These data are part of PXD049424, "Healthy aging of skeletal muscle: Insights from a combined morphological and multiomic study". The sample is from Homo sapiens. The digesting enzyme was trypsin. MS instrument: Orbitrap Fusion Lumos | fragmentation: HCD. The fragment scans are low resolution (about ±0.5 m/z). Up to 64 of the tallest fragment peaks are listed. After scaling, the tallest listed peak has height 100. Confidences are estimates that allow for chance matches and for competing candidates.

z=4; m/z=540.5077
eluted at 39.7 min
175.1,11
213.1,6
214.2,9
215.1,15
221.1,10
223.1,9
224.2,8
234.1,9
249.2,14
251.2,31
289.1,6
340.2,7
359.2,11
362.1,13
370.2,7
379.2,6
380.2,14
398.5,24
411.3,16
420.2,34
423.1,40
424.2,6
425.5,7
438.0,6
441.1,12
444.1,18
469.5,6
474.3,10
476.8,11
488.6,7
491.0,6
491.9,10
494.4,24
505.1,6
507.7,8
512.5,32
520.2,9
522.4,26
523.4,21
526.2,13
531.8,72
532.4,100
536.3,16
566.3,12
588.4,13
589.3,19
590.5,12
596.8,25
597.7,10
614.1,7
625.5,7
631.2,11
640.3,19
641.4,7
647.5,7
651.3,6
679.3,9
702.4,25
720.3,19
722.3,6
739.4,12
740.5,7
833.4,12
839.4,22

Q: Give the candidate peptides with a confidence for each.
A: LHEWIC(triox)HPDLQVNDHVR, fairly confident, 85%

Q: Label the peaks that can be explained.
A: y1 at 175.1, a2 at 223.1, b2 at 251.2, b5^2 at 340.2, y6^2 at 370.2, b3 at 380.2, y3 at 411.3, y8^2 at 491.0, y4 at 526.2, y13^3 or b8^2 at 532.4, precursor-H2O^4 at 536.3, b4 at 566.3, y10^2 at 596.8, y5 at 640.3, y5 13C at 641.4, b5 at 679.3, y6-NH3 at 722.3, y6 at 739.4, y6 13C at 740.5